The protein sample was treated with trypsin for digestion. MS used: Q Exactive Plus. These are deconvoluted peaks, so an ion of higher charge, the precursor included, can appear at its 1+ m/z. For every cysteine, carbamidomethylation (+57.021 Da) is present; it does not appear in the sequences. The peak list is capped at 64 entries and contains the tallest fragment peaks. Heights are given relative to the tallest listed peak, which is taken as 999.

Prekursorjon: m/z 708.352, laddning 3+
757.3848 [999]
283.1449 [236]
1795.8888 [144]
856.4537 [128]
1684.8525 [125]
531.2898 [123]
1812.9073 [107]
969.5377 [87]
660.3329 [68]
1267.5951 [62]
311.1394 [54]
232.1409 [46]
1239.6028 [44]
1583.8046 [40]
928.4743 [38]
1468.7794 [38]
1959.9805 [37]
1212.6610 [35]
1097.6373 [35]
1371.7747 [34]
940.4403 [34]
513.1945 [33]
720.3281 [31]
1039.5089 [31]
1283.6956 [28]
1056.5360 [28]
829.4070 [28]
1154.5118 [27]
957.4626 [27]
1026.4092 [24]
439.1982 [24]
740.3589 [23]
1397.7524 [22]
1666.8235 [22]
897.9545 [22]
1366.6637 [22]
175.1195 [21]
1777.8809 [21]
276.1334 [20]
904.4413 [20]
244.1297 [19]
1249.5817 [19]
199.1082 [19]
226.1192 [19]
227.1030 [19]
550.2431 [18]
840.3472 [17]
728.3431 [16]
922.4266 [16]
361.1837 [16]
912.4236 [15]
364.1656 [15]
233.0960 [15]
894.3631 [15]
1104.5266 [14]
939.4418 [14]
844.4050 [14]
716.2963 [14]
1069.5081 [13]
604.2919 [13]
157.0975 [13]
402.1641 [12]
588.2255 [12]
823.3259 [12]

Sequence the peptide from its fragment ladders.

Neutral mass 2122.034 Da (precursor m/z 708.352, 3+).

Starting from water plus a proton (19.018), the y series reads from the C-terminus:
y1 175.1195: +156.1017 = R
y2 232.1409: +57.0214 = G
y3 361.1837: +129.0428 = E
y5 531.2898: +170.1061 = possibly A + V, or G + L/I (order not shown)
y6 660.3329: +129.0431 = E
y7 757.3848: +97.0519 = P
y8 856.4537: +99.0689 = V
y9 969.5377: +113.0840 = L/I
y10 1097.6373: +128.0996 = K
y11 1212.6610: +115.0237 = D
y12 1283.6956: +71.0346 = A
y14 1468.7794: +185.0838 = possibly A + N, or G + Q (order not shown)
y15 1583.8046: +115.0252 = D
y16 1684.8525: +101.0479 = T
y17 1812.9073: +128.0548 = Q
y18 1959.9805: +147.0732 = F
Going from the last y ion to the whole peptide (MH+): 163.06 = Y

The b series goes from the N-terminus, and its starting value is a proton (1.007):
b2 311.1394: +310.1321 = possibly F + Y (order not shown)
b3 439.1982: +128.0588 = Q
b ion 840.3472: +401.1490 = an open gap
b ion 1026.4092: +186.0620 = possibly W, or A + D, or E + G (order not shown)
b ion 1154.5118: +128.1026 = K
b ion 1267.5951: +113.0833 = L/I
b ion 1366.6637: +99.0686 = V

Together the steps give YFQTD<185.0838>ADKLVPE<170.1061>EGR, with each open stretch written as its mass. I and L are not distinguished.

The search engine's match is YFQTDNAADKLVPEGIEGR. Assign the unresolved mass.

185.0838: NA, 185.080 by calculation
170.1061: GI, 170.106 by calculation
Calculated mass 2122.033 Da; observed 2122.034 Da.

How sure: 0.99
Matched peaks:
y1: 175.12
internal PE-CO: 199.11
internal PE: 227.10
y2: 232.14
internal DK: 244.13
internal FQ: 276.13
a2: 283.14
b2: 311.14
y3: 361.18
internal TDNA: 402.16
b3: 439.20
y5: 531.29
y6: 660.33
y7-NH3: 740.36
y7: 757.38
b7-NH3: 823.33
b7: 840.35
y8: 856.45
b8-NH3: 894.36
y17-H2O²⁺: 897.95
y9: 969.54
b9: 1026.41
y10: 1097.64
b10: 1154.51
y11: 1212.66
a11: 1239.60
b11-H2O: 1249.58
b11: 1267.60
y12: 1283.70
b12: 1366.66
y14: 1468.78
y15: 1583.80
y16: 1684.85
y17-NH3: 1795.89
y17: 1812.91
y18: 1959.98